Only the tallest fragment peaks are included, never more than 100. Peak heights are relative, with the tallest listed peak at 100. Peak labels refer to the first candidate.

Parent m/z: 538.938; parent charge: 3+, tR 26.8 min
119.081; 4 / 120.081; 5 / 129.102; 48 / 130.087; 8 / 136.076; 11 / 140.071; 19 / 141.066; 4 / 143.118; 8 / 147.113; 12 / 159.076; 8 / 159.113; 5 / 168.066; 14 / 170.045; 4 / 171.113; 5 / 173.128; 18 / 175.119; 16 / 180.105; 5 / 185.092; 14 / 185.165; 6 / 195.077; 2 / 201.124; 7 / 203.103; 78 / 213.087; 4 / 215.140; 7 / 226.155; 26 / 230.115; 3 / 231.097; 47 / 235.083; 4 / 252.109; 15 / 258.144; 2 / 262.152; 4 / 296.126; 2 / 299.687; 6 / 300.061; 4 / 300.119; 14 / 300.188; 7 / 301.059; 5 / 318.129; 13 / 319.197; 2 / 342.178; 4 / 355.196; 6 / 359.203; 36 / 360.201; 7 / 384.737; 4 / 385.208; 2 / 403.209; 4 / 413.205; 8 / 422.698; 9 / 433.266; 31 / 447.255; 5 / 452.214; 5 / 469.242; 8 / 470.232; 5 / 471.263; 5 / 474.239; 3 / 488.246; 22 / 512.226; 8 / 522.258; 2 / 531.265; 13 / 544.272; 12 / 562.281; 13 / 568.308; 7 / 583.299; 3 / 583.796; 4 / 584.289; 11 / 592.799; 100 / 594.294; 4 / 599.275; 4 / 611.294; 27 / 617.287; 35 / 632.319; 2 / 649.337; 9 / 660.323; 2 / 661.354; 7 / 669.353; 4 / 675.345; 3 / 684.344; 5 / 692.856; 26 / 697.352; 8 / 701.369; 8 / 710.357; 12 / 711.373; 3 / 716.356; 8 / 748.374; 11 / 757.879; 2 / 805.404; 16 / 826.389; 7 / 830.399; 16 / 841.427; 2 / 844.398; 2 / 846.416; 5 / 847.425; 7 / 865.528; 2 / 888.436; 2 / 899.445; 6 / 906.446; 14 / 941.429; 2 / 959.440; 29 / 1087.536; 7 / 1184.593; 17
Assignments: {"173.128": "internal SL-CO", "175.119": "y1", "180.105": "y3++", "185.092": "internal PS", "201.124": "internal SL", "203.103": "a2", "213.087": "b2-H2O", "226.155": "internal PK", "231.097": "b2", "258.144": "internal KE", "262.152": "y2", "300.119": "b3-H2O", "318.129": "b3", "342.178": "y3-NH3", "355.196": "internal PKE", "359.203": "y3", "413.205": "b4-H2O", "469.242": "internal PKEN", "470.232": "y4-H2O", "488.246": "y4", "544.272": "y9++", "568.308": "internal PKENV", "583.796": "y10-H2O++", "584.289": "y10-NH3++", "592.799": "y10++", "599.275": "y5-H2O", "617.287": "y5", "649.337": "y11++", "684.344": "y12-NH3++", "692.856": "y12++", "697.352": "internal PKENVE", "716.356": "y6", "748.374": "y13-H2O++", "830.399": "y7", "899.445": "b8", "941.429": "y8-H2O", "959.440": "y8", "1087.536": "y9", "1184.593": "y10"}
Sequence: TESLPKENVEEPSR
Probability: 99%
Modified residues: none | Elemental formula: C67H111N19O27 | Calculated monoisotopic mass: 1613.7897 Da | Backbone bonds with an ion: 12 of 13 | Taxon: Nasonia vitripennis | Precursor neutral mass: 1613.792 Da
Apparently also in the isolation window: NHPYVVTGSVDQTAK, charge 3, m/z 539.27; its peaks: y1 147.113, b2 252.109, y3 319.197, y4 447.255, b4 512.226, y5 562.281, b5 611.294, y6 661.354, b6 710.357, y8 805.404, y9 906.446

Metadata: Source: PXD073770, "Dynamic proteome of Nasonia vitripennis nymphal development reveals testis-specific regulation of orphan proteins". The sample derives from Nasonia vitripennis. Digest: trypsin. Instrument for these spectra: Q Exactive HF.